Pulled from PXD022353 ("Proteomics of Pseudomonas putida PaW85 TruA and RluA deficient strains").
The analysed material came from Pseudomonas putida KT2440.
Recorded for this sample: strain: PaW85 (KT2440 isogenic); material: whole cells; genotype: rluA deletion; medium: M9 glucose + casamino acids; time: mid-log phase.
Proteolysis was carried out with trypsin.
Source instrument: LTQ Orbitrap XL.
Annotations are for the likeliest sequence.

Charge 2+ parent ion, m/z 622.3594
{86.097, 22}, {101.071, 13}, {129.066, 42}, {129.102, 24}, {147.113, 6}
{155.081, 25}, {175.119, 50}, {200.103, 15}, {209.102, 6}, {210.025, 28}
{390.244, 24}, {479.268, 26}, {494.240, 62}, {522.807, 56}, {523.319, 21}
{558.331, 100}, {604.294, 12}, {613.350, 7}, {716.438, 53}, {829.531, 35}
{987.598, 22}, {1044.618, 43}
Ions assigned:
y1 +R 175.12
y3 +SK 390.24
y6 +NLV 716.44
y7 +I 829.53
y9 +GT 987.60
y10 +G 1044.62
y10++ 522.81
y11++ +A 558.33
b2 +GA 129.07
b3 +A 200.10
a2 101.07
precursor-H2O++ 613.35
imm(L/I) 86.10
Sequence: GAAGGTINLVSKR, probability 0.99
Mods: none
Chemical formula: C52H94N18O17
Calculated mass: 1242.7044 Da
Precursor mass error: -0.1 ppm
Backbone bonds with an ion: 7 of 12
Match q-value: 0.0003
Protein match: Outer membrane ferric siderophore receptor (PP_0861, Q88PI9)
Position in protein: 165-177
Organism: Pseudomonas putida